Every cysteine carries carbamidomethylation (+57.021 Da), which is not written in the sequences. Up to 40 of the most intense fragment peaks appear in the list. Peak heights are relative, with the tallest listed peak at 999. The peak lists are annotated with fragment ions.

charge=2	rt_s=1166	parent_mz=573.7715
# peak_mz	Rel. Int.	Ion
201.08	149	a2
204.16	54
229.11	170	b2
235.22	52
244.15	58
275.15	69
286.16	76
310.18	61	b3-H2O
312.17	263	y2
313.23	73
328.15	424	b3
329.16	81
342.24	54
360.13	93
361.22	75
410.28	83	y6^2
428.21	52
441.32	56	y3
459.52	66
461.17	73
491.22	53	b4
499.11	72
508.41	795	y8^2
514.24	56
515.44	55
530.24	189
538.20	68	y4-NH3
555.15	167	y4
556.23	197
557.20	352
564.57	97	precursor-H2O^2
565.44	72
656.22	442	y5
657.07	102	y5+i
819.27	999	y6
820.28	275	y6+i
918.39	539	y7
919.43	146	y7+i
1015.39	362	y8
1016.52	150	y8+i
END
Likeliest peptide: MPVYTNEHR
Estimated probability: 99%
Other candidates: none
Matched intensity: 74%
Cleavages seen: 7 of 8
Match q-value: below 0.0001
Measured neutral mass: 1145.528 Da
Order not shown by the fragments: H8-R9

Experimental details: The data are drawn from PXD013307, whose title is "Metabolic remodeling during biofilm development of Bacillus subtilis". Organism(s): Bacillus subtilis subsp. subtilis NCIB 3610 = ATCC 6051 = DSM 10. Sample conditions: strain: NCIB 3610; material: pellicle biofilm cells; time: 32 h. The protein sample was treated with trypsin for digestion. Fragmentation type: HCD. Low-resolution MS/MS; allow 0.5 m/z on fragment masses.